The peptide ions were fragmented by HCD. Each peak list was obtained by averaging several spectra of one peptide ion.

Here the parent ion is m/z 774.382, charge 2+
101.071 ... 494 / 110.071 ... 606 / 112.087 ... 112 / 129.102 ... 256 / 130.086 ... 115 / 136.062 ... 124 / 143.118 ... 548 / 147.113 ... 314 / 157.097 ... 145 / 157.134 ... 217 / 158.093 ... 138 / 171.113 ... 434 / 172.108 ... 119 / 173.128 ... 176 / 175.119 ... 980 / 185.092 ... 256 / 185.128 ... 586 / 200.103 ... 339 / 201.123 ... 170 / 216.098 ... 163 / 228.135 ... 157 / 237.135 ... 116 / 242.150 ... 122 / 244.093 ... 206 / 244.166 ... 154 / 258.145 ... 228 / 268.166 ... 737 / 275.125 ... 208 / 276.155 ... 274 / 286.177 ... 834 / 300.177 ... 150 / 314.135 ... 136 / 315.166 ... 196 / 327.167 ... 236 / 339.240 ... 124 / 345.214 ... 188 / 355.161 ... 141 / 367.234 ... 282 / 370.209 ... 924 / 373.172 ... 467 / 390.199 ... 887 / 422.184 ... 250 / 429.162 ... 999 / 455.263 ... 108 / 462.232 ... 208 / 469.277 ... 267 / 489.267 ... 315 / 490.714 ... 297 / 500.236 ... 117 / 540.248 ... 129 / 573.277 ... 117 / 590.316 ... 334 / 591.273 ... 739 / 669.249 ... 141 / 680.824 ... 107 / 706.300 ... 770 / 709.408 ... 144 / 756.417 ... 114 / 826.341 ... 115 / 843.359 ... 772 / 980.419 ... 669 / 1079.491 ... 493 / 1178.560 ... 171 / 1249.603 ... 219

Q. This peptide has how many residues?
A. Peptide length = 14 residues.

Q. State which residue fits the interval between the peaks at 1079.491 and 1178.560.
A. The observed gap, 99.069, agrees with the residue mass of valine (V), 99.068.

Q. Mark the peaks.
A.
m/z 101.071: immonium Q
m/z 110.071: immonium H
m/z 112.087: immonium R-17
m/z 143.118: a_2
m/z 158.093: y_1-17
m/z 171.113: b_2
m/z 172.108: internal-QA-28
m/z 175.119: y_1
m/z 200.103: internal-QA
m/z 228.135: internal-VQ
m/z 237.135: internal-VH
m/z 275.125: internal-HH
m/z 370.209: b_4
m/z 422.184: y_7^2
m/z 462.232: y_4
m/z 469.277: b_5
m/z 490.714: y_8^2
m/z 540.248: y_9^2
m/z 591.273: y_5
m/z 706.300: y_6
m/z 826.341: y_7-17
m/z 843.359: y_7
m/z 980.419: y_8
m/z 1079.491: y_9
m/z 1178.560: y_10
m/z 1249.603: y_11

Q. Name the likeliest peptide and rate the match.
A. AVQAVVHHN[Deamidated]ETADR - near certain

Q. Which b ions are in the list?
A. b2, b4 and b5.